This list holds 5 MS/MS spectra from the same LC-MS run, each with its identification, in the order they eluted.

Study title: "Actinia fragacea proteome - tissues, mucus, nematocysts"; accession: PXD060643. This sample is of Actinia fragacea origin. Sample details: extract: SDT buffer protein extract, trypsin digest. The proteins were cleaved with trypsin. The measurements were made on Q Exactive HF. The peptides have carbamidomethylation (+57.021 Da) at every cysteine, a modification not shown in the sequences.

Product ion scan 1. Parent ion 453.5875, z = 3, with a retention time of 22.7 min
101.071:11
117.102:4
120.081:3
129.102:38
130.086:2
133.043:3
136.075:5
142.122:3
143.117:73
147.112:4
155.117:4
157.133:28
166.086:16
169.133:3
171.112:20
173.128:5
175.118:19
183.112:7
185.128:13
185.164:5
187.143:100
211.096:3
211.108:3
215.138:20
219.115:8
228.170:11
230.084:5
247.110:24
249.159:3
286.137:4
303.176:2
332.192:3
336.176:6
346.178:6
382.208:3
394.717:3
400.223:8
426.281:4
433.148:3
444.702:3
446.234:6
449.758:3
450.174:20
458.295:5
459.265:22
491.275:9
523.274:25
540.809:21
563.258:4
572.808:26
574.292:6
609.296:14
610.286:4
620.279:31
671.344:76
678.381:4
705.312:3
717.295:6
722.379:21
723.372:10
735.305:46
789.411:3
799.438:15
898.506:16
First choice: TLVM(+15.99)VKPDGVQR [secure, 99%]
Molecular formula: C58H103N17O18S | Explained intensity: 45% | Precursor neutral mass: 1357.741 Da | Stretches of unproven order: T1-L2, G9-V10
Peaks accounted for: 187.14 [a(2)]; 671.34 [y(6)]; 572.81 [y(10)^2]; 523.27 [y(9)^2]; 459.27 [y(4)]; 540.81 [y(10)-CH4SO^2]; 215.14 [b(2)]; 175.12 [y(1)]; 898.51 [y(8)]; 799.44 [y(7)]; 101.07 [imm(Q)]; 491.28 [y(9)-CH4SO^2]; 400.22 [y(7)^2]; 346.18 [int(VM(+15.99)V)]; 574.29 [y(5)]; 336.18 [y(6)^2]; 449.76 [y(8)^2]; 382.21 [y(10)^3]; 303.18 [y(2)]
Probably co-isolated: GLDGICDR (2+, m/z 453.21): 171.11 [b(2)]; 286.14 [b(3)]; 450.17 [y(3)]; 563.26 [y(4)]; 620.28 [y(5)]; 735.31 [y(6)]

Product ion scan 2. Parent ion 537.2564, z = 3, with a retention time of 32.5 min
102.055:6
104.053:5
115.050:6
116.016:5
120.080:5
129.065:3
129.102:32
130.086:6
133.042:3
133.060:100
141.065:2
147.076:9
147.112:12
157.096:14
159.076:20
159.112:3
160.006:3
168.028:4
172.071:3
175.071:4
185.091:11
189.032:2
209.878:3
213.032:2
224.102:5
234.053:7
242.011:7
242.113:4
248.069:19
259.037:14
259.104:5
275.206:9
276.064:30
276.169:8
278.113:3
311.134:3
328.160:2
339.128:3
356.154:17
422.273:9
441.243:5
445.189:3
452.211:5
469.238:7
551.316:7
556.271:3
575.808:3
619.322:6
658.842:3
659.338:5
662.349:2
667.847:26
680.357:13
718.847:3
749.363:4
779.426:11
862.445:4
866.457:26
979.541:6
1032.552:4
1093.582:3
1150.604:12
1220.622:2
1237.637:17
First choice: DCPSGNLSVEEFKK [secure, 99%]
Molecular formula: C68H108N18O25S | Explained intensity: 53% | Precursor neutral mass: 1608.747 Da | Stretches of unproven order: D1-C2
Peaks accounted for: 129.10 [y(1)-H2O]; 276.06 [b(2)]; 667.85 [y(12)^2]; 866.46 [y(7)]; 248.07 [a(2)]; 1237.64 [y(11)]; 356.15 [int(PSGN)]; 680.36 [y(5)]; 1150.60 [y(10)]; 147.11 [y(1)]; 779.43 [y(6)]; 275.21 [y(2)]; 422.27 [y(3)]; 551.32 [y(4)]; 469.24 [int(PSGNL)]; 130.09 [y(1)-NH3]; 619.32 [y(11)^2]; 979.54 [y(8)]; 102.06 [imm(E)]; 120.08 [imm(F)]; 659.34 [y(12)-NH3^2]; 224.10 [int(PSG-H2O)]; 259.10 [int(SGN)]; 242.11 [int(PSG)]; 1093.58 [y(9)]; 556.27 [int(PSGNLS)]; 133.04 [imm(C(cam))]; 445.19 [int(SVEE)]; 575.81 [y(10)^2]; 658.84 [y(12)-H2O^2]; 662.35 [y(5)-H2O]

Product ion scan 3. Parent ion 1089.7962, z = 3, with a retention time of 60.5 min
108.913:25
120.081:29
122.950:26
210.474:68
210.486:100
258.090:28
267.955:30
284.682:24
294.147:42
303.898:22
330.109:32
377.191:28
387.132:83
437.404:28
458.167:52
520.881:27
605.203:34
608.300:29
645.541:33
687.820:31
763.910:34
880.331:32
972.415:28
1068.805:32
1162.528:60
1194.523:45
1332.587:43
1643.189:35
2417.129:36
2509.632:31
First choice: CPEAM(+15.99)FQPSFLGMESAGIHETCYNSIM(+15.99)K [probable, 90%]
Molecular formula: C139H211N35O46S5 | Explained intensity: 40% | Precursor neutral mass: 3266.367 Da | Stretches of unproven order: C1-P2, F6-Q7, P8-L11, G12-Y23, N24-I26, M27-K28
Peaks accounted for: 387.13 [b(3)]; 1162.53 [y(21)-CH4SO^2]; 458.17 [b(4)]; 1194.52 [y(21)^2]; 294.15 [y(2)]; 605.20 [b(5)]; 880.33 [b(7)]; 120.08 [imm(F)]; 608.30 [y(5)]; 972.42 [y(17)^2]; 258.09 [b(2)]

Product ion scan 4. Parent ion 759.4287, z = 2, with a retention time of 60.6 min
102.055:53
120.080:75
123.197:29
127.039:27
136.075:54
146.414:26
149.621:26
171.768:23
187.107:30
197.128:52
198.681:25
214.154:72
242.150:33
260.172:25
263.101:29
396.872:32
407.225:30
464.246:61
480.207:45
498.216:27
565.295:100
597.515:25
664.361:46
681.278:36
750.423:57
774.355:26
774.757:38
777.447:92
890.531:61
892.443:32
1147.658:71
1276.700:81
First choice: QLESGLLLVTGPYK [probable, 90%]
Molecular formula: C70H116N16O21 | Explained intensity: 58% | Precursor neutral mass: 1516.843 Da | Stretches of unproven order: Q1-L2, S4-L6, P12-K14
Peaks accounted for: 565.30 [y(5)]; 777.45 [y(7)]; 1276.70 [y(12)]; 214.15 [a(2)]; 1147.66 [y(11)]; 464.25 [y(4)]; 890.53 [y(8)]; 750.42 [precursor-H2O^2]; 136.08 [imm(Y)]; 102.06 [imm(E)]; 664.36 [y(6)]; 242.15 [b(2)]; 407.23 [y(3)]; 498.22 [b(5)-NH3]

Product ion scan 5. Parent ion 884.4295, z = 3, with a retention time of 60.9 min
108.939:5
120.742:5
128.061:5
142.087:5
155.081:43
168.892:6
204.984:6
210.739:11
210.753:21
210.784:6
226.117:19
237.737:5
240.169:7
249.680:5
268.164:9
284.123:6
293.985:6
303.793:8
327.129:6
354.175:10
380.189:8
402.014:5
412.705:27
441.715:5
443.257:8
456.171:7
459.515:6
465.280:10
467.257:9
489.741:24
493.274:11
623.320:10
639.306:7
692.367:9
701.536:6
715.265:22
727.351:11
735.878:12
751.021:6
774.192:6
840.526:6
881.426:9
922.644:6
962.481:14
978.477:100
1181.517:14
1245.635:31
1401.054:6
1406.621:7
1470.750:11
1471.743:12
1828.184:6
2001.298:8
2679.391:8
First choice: GDPGEMGAPGAAGLPGAPGLPGPPGPM(+15.99)GPR [probable, 90%]
Molecular formula: C114H179N33O36S2 | Explained intensity: 65% | Precursor neutral mass: 2650.267 Da | Stretches of unproven order: G1-G4, M6-A8, P9-L14, P15-A17, P18-L20, P24-R30
Peaks accounted for: 978.48 [y(10)]; 155.08 [int(PG)]; 1245.64 [y(13)]; 412.71 [y(8)^2]; 489.74 [y(10)^2]; 715.27 [b(8)]; 226.12 [int(GAP)]; 1181.52 [b(14)]; 1471.74 [y(16) isotope]; 735.88 [y(16)^2]; 493.27 [int(PGAPGL)]; 727.35 [y(7)]; 1470.75 [y(16)]; 354.18 [int(PGAAG)]; 623.32 [y(13)^2]; 467.26 [int(PGAAGL)]; 881.43 [y(9)]; 268.16 [int(GLP)]; 380.19 [int(PGAPG)]; 456.17 [b(5)]; 1406.62 [b(17)]; 284.12 [int(PGE)]; 327.13 [b(4)]